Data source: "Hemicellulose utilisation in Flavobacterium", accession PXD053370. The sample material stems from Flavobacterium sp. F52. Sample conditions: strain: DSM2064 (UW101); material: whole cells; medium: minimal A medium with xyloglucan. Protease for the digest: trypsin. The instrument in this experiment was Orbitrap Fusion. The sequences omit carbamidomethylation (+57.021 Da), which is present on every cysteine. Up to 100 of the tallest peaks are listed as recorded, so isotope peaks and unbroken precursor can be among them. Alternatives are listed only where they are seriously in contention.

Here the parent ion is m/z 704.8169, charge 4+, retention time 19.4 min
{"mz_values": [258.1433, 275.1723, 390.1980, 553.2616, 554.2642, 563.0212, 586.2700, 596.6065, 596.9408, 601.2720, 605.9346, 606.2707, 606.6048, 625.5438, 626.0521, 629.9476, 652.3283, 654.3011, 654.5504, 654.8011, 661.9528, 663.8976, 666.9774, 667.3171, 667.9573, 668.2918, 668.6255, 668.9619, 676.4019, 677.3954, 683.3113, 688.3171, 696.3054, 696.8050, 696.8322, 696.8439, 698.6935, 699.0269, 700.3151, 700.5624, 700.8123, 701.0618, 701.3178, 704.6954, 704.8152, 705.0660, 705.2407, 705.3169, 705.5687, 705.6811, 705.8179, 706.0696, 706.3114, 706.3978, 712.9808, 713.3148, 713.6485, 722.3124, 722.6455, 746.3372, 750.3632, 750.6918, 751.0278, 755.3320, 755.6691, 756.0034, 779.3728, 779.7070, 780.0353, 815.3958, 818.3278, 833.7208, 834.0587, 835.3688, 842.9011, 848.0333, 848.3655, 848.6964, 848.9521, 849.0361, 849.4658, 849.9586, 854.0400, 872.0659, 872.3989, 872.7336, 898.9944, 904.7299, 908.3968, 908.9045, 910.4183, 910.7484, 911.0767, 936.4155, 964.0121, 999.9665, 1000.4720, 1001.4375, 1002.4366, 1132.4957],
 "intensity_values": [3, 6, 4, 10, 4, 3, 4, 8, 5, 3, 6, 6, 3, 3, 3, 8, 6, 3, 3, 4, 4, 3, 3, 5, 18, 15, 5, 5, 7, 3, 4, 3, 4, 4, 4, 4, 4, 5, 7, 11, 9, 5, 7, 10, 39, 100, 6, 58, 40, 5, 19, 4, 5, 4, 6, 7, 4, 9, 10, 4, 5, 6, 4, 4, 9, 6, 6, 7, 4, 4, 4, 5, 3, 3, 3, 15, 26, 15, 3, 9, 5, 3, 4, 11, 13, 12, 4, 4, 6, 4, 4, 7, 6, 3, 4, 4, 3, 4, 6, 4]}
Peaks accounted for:
y2	275.1723
y3	390.1980
y4	553.2616
y5	652.3283
y6	815.3958
y8	1001.4375
y16++	999.9665
y16+++	666.9774
y18+++	750.3632
y19+++	779.3728
y20+++	833.7208
y20++++	625.5438
y21+++	872.0659
y21++++	654.3011
y22+++	910.4183
b7	818.3278
b15++	908.3968
b15+++	605.9346
b17+++	667.9573
b18+++	722.3124
b19++	1132.4957
b19+++	755.3320
b21+++	848.0333
y2-NH3	258.1433
prec-H2O++++	700.3151
prec-NH3++++	700.5624
prec++++	704.8152
y4 isotope	554.2642
b15+++ isotope	606.2707
b15+++ 2nd isotope	606.6048
y21++++ isotope	654.5504
y21++++ 2nd isotope	654.8011
y16+++ isotope	667.3171
b17+++ isotope	668.2918
b17+++ 2nd isotope	668.6255
b17+++ 3rd isotope	668.9619
prec-NH3++++ isotope	700.8123
prec-NH3++++ 2nd isotope	701.0618
prec-NH3++++ 3rd isotope	701.3178
prec++++ isotope	705.0660
prec++++ 2nd isotope	705.3169
prec++++ 3rd isotope	705.5687
b18+++ isotope	722.6455
y18+++ isotope	750.6918
y18+++ 2nd isotope	751.0278
b19+++ isotope	755.6691
b19+++ 2nd isotope	756.0034
y19+++ isotope	779.7070
y19+++ 2nd isotope	780.0353
y20+++ isotope	834.0587
b21+++ isotope	848.3655
b21+++ 2nd isotope	848.6964
b21+++ 3rd isotope	849.0361
y21+++ isotope	872.3989
y21+++ 2nd isotope	872.7336
b15++ isotope	908.9045
y22+++ isotope	910.7484
y22+++ 2nd isotope	911.0767
y16++ isotope	1000.4720
Top hit: SDDYSHIKDNYRPSHADYVYDQK
Estimated confidence: secure
Molecular formula: C123H174N34O43; Calculated mass: 2815.2474 Da; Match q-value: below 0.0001; Observed mass: 2815.238 Da; Order not shown by the fragments: H6-I7, K8-H15, A16-D17, Q22-K23